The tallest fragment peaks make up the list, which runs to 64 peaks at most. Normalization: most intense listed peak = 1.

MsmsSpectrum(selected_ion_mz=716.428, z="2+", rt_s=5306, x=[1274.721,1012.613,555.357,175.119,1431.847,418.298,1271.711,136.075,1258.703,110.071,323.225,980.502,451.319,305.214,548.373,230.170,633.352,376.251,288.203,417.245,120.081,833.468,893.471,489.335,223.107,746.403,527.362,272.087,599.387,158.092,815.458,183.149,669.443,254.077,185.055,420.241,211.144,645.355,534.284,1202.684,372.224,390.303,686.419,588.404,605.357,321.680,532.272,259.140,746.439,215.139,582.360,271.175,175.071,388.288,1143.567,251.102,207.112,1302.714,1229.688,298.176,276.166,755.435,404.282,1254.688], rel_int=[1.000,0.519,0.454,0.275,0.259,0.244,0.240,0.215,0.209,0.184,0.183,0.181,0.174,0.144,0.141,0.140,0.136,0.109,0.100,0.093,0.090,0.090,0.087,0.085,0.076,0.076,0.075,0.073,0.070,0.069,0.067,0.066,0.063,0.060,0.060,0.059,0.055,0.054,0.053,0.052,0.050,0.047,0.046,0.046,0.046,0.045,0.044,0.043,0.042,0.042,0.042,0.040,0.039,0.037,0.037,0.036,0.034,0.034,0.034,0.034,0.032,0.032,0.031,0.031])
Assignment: [TMTpro]-DGGVLSPILTR (confidence 0.99)
Modifications: a TMTpro tag on the N-terminus
Chemical formula: C57[13C]7H111N15[15N]2O19
Theoretical neutral mass: 1430.8418 Da
Share of listed intensity explained: 28%
Protein: Mesoderm-specific transcript protein (Mest, Q07646)
Protein positions: 196-206
Organism: Mus musculus
Order taken from the database: P7-L9
Explained peaks: 1012.613 y10; 175.119 y1; 1431.847 precursor; 305.214 whole tag; 633.352 b4; 833.468 b6; 599.387 y5; 158.092 y1-NH3; 815.458 b6-H2O; 420.241 b1; 534.284 b3; 372.224 y3-NH3; 686.419 y6; 605.357 a4; 259.140 y2-NH3; 746.439 b5; 582.360 y5-NH3; 298.176 internal LSP; 276.166 y2

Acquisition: Species of origin: Mus musculus. Sample details: material: chondrocytes; extract: total protein (unenriched); fraction: 09. Digestion protease: trypsin. Instrument | Orbitrap Fusion Lumos.